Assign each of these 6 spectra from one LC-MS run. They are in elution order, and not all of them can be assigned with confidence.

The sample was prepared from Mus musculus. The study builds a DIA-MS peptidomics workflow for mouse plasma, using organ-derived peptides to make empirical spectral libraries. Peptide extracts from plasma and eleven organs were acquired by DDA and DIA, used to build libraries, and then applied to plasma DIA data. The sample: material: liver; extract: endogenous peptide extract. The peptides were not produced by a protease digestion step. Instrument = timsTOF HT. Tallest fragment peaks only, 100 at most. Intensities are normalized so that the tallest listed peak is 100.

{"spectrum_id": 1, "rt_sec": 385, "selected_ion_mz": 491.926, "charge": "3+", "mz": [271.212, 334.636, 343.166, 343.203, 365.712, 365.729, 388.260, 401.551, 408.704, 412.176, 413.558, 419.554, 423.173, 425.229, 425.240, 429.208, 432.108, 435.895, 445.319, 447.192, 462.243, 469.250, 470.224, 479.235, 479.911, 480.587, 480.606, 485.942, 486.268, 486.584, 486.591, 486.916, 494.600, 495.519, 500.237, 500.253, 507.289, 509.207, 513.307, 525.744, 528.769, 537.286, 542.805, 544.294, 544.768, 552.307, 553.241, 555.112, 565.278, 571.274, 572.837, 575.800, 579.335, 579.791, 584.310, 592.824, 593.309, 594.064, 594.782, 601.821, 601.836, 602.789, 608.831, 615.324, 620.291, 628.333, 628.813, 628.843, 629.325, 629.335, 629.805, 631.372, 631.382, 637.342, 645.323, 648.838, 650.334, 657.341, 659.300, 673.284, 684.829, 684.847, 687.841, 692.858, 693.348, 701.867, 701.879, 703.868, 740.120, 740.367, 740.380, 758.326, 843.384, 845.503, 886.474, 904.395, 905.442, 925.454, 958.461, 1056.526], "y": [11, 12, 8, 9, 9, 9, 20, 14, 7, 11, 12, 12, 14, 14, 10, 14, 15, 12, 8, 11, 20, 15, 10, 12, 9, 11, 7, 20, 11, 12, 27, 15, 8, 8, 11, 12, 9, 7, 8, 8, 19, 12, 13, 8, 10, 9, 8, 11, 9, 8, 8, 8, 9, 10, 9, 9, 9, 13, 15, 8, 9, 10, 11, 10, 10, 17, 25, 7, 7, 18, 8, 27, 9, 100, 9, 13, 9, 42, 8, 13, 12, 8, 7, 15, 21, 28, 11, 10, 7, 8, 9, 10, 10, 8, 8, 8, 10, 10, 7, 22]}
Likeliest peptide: AEGNKEDVDKAVKA
Conf.: almost certain
Bonds covered: 9 of 13
From protein: Aldehyde dehydrogenase, mitochondrial (Aldh2, P47738)
Position in protein: 71-84
Fragment matches: 343.203 int(VDK) | 365.729 y(7)^2 | 388.260 y(4) | 425.229 y(12)^3 | 500.253 b(5) | 542.805 y(10)-H2O^2 | 608.831 y(11)^2 | 620.291 b(12)-NH3^2 | 628.333 y(12)-H2O^2 | 628.813 b(12)^2 | 628.843 y(12)-NH3^2 | 631.382 y(6) | 637.342 y(12)^2 | 692.858 b(13)^2 | 693.348 y(13)-NH3^2 | 701.867 y(13)^2 | 843.384 b(8)

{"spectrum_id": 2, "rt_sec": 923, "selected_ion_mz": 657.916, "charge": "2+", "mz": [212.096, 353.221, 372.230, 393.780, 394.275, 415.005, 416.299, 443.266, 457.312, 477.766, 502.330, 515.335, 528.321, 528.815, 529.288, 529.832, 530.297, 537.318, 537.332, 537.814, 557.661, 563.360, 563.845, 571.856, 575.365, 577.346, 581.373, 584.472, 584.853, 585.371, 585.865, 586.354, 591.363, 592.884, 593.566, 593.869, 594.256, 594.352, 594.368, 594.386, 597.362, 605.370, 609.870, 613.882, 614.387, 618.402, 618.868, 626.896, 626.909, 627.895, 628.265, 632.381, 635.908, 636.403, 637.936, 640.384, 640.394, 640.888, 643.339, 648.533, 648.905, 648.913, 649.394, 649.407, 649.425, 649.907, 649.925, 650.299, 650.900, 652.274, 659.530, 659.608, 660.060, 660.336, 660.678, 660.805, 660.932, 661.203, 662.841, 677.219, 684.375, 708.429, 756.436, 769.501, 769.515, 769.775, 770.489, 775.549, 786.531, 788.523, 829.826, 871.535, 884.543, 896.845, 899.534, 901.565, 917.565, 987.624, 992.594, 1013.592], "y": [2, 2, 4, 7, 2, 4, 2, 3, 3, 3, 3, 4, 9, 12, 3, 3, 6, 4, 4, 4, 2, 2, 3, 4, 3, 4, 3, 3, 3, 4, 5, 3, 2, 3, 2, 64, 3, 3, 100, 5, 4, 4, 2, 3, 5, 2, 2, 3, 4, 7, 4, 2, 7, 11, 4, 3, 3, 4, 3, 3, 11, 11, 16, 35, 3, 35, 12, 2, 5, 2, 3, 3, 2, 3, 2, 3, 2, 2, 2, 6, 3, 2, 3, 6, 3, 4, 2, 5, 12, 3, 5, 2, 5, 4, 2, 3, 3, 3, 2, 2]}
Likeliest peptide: ATLKDITRRLK
Conf.: almost certain
Bonds covered: 6 of 10
From protein: ATP synthase F(1) complex subunit gamma, mitochondrial (Atp5f1c, Q91VR2)
Position in protein: 26-36
Fragment matches: 416.299 y(3) | 515.335 y(8)^2 | 528.321 b(9)^2 | 529.288 b(5) | 563.360 y(9)-NH3^2 | 584.853 b(10)^2 | 613.882 y(10)-NH3^2 | 648.913 precursor-H2O^2 | 649.407 precursor-NH3^2 | 649.907 precursor-NH3^2 M+1 | 769.501 y(6)-NH3 | 786.531 y(6) | 871.535 a(8) | 884.543 y(7)-NH3 | 899.534 b(8) | 901.565 y(7)

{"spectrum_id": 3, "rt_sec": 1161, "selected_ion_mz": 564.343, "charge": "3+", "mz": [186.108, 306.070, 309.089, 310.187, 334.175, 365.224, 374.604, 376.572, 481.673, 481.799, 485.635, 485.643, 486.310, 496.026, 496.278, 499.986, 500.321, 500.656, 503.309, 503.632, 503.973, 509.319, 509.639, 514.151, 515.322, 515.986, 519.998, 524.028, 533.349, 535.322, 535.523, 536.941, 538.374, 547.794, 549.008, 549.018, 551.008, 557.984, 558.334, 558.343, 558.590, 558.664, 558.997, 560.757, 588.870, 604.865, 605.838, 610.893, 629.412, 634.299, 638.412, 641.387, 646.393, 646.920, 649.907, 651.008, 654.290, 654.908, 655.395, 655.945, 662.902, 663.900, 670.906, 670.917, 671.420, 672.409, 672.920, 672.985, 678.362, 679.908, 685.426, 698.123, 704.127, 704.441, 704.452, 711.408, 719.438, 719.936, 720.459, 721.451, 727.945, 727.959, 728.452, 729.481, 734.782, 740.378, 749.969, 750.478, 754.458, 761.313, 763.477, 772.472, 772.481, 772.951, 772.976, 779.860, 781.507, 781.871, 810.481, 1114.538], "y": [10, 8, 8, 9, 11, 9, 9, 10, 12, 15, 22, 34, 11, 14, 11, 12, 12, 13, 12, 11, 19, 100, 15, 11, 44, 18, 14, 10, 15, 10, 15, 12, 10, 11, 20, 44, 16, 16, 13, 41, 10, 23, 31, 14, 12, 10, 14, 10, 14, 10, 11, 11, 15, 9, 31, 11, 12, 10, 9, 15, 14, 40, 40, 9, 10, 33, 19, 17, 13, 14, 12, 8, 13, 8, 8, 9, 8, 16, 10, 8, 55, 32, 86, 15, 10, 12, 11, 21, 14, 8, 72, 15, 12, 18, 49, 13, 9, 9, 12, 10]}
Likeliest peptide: AYVARLSARPKIKAF
Conf.: highly likely
Bonds covered: 7 of 14
Fragment matches: 334.175 b(3) | 365.224 y(3) | 486.310 y(13)^3 | 509.319 y(9)^2 | 558.343 precursor-H2O^3 | 558.664 precursor-NH3^3 | 558.997 precursor-NH3^3 M+1 | 654.908 b(12)-H2O^2 | 655.395 b(12)-NH3^2 | 663.900 b(12)^2 | 670.917 y(12)-NH3^2 | 671.420 y(12)-NH3^2 M+1 | 719.438 b(13)-NH3^2 | 720.459 y(13)-NH3^2 | 727.945 b(13)^2 | 728.452 b(13)^2 M+1 | 754.458 b(14)-H2O^2 | 763.477 b(14)^2 | 810.481 y(14)^2

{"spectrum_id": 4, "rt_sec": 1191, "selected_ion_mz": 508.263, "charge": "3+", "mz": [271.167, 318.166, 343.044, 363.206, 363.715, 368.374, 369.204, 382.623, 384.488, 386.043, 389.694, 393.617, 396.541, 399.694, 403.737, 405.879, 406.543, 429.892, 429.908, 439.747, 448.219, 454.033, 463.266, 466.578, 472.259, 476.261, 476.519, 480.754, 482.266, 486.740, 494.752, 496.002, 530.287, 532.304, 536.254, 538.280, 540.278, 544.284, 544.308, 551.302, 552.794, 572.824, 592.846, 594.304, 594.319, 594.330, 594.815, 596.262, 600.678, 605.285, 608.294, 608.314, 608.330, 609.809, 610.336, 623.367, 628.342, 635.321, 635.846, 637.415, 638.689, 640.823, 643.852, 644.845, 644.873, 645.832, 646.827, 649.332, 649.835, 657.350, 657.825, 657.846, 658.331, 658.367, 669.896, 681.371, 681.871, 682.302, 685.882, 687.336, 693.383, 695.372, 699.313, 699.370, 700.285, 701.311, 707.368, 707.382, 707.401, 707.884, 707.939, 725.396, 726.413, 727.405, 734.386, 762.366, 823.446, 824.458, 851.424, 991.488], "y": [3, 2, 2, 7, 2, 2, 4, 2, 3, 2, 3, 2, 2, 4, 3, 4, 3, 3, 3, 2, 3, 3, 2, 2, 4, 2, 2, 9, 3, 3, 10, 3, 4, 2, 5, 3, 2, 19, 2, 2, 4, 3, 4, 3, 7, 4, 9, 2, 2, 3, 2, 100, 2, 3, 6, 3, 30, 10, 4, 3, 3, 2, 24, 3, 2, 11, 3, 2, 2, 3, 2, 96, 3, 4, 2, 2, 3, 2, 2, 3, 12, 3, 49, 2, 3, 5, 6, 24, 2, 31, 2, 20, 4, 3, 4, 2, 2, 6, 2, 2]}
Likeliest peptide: SLRVGDPVYRM(+15.99)VD
Conf.: almost certain
Bonds covered: 6 of 12
From protein: Mitochondrial amidoxime reducing component 2 (Mtarc2, Q922Q1)
Position in protein: 326-338
Fragment matches: 363.206 b(7)^2 | 399.694 y(6)^2 | 403.737 b(8)-H2O^2 | 448.219 y(7)^2 | 536.254 y(4) | 610.336 b(6)-H2O | 628.342 b(6) | 645.832 b(11)^2 | 695.372 b(12)^2 | 699.313 y(5) | 707.382 b(7)-H2O | 725.396 b(7) | 734.386 y(6)-CH4SO | 824.458 b(8)

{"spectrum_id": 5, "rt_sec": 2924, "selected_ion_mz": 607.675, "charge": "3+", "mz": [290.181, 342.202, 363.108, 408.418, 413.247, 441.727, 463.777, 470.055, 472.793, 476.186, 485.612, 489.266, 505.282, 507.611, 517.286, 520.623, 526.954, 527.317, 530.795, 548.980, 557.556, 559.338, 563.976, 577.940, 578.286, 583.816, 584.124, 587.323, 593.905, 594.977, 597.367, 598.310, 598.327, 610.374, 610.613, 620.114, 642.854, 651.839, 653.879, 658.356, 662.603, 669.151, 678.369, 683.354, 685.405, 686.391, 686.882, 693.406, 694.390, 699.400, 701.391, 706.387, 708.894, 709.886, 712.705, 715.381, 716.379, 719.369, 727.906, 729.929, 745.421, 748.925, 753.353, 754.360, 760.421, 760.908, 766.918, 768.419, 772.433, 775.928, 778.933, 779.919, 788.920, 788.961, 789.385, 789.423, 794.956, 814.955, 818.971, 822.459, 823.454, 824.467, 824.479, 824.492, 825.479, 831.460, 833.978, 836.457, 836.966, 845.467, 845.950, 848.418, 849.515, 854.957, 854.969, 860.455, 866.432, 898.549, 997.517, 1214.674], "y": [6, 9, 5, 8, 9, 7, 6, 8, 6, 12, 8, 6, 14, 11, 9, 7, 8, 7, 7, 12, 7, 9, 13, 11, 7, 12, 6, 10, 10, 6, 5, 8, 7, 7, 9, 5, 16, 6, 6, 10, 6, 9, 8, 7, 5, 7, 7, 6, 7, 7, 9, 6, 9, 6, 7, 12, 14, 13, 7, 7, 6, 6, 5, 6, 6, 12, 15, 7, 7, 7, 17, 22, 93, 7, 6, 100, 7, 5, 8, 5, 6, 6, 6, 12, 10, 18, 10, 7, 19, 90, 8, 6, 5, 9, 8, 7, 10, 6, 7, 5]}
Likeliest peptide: SPLGKDLLFKDSAFGLL
Conf.: almost certain
Bonds covered: 8 of 16
From protein: Serotransferrin (Tf, Q921I1)
Position in protein: 306-322
Fragment matches: 342.202 int(DLL) | 598.327 b(6) | 642.854 b(12)-NH3^2 | 678.369 b(13)-NH3^2 | 686.882 b(13)^2 | 693.406 b(7)-H2O | 694.390 b(7)-NH3 | 760.421 b(14)^2 | 779.919 b(15)-H2O^2 | 788.920 b(15)^2 | 789.423 b(15)^2 M+1 | 818.971 y(15)^2 | 824.492 b(8) | 836.457 b(16)-H2O^2 | 836.966 b(16)-NH3^2 | 845.467 b(16)^2 | 997.517 y(9) | 1214.674 b(11)

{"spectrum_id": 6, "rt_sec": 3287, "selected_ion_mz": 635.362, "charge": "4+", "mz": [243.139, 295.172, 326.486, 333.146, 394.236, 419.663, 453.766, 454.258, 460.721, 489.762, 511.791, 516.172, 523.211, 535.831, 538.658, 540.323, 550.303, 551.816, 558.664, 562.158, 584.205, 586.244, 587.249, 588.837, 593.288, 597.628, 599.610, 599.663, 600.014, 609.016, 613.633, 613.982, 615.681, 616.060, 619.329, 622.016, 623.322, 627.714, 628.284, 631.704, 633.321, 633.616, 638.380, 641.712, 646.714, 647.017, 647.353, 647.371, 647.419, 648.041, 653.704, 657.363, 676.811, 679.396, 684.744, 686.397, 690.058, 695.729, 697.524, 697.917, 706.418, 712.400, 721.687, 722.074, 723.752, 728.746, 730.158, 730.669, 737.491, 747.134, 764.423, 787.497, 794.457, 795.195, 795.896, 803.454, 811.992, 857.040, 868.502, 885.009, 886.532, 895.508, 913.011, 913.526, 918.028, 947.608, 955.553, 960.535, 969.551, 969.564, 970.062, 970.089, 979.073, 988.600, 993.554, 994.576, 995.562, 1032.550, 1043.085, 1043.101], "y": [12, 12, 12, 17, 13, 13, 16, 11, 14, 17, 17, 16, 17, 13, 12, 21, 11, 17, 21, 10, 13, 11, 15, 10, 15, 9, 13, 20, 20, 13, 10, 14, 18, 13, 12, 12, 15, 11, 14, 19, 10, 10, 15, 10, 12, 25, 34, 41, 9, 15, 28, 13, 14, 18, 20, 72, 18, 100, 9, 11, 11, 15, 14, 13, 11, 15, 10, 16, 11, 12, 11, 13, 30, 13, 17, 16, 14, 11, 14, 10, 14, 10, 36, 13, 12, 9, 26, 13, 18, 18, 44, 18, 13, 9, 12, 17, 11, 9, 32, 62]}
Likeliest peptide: VAQDTKNILEKILRDSIFPPQI
Conf.: less likely
Fragment matches: 454.258 y(4) | 609.016 b(16)^3 | 646.714 b(17)^3 | 695.729 b(18)^3 | 803.454 b(14)-NH3^2 | 811.992 b(14)^2 | 913.011 b(16)^2 | 960.535 b(17)-H2O^2 | 969.551 b(17)^2 | 1043.085 b(18)^2